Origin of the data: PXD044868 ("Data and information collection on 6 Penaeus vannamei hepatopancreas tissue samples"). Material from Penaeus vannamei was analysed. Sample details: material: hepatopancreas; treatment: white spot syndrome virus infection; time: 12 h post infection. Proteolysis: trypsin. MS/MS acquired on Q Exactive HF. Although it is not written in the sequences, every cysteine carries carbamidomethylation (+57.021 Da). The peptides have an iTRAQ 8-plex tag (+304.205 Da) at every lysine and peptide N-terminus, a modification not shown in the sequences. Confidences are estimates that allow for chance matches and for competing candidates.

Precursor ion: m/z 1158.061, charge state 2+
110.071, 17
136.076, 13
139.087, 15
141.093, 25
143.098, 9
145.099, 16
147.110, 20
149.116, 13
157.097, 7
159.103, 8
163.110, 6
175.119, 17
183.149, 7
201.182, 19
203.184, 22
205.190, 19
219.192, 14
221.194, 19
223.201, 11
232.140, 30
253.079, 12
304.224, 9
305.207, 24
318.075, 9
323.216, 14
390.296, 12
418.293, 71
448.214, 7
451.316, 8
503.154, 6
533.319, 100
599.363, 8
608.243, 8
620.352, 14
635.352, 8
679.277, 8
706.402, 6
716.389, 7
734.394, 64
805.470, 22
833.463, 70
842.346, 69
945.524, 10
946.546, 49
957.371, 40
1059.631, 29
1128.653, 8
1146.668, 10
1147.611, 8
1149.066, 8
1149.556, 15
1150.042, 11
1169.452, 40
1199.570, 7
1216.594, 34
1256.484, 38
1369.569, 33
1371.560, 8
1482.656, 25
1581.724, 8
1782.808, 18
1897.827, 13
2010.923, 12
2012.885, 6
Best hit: LDSNVILSPDDYACSEGR
Confidence: 99%
Close rivals: none
Elemental formula: C90[13C]7H155N26[15N]O36S; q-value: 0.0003; Source protein: Uncharacterized protein (C7M84_002122, A0A3R7N7C0); Organism: Penaeus vannamei; Precursor neutral mass: 2314.107 Da
Matched peaks:
175.119,y(1)
232.140,y(2)
448.214,y(4)
608.243,y(5)
679.277,y(6)
842.346,y(7)
957.371,y(8)
1169.452,y(10)
1256.484,y(11)
1369.569,y(12)
1482.656,y(13)
1581.724,y(14)
1782.808,y(16)
1897.827,y(17)
418.293,b(1)
533.319,b(2)
620.352,b(3)
734.394,b(4)
833.463,b(5)
946.546,b(6)
1059.631,b(7)
1146.668,b(8)
716.389,b(4)-H2O
1128.653,b(8)-H2O
390.296,a(1)
706.402,a(4)
805.470,a(5)
1149.066,p-H2O^2
1149.556,p-NH3^2
136.076,immonium Y